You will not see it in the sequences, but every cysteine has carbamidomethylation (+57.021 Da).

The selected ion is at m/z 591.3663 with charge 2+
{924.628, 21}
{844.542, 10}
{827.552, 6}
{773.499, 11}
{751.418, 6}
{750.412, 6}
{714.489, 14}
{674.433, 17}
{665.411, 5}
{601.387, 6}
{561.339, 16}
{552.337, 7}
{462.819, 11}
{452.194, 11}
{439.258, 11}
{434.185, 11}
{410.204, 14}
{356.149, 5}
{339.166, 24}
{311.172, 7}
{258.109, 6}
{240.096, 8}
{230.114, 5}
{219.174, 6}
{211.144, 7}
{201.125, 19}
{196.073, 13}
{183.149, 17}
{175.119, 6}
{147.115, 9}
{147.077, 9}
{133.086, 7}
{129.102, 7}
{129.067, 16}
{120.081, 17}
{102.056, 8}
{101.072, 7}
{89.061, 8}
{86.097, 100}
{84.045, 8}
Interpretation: (fo)-TQPILDILLK
ID confidence: probable, 85%
PTMs: formylation on the N-terminus
Elemental formula: C55H96N12O16
Intensity explained: 44%
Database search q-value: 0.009
Fragment assignments: Q-17 immonium 84.045 | L/I immonium 86.097 | Q immonium 101.072 | a(1) 102.056 | y(1) 147.115 | a(2) 230.114 | b(2)-18 240.096 | b(2) 258.109 | PILD internal 439.258 | y(8)^2+ 462.819 | y(5) 601.387 | y(6) 714.489 | y(7) 827.552 | y(8) 924.628

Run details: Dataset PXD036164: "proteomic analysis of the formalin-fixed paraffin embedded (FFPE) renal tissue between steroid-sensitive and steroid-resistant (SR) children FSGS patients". Origin (species): Homo sapiens. The sample: material: kidney biopsy, formalin-fixed paraffin-embedded; clinical group: focal segmental glomerulosclerosis (children). Proteins were subjected to digestion with trypsin. Acquisition: HCD on Q Exactive HF.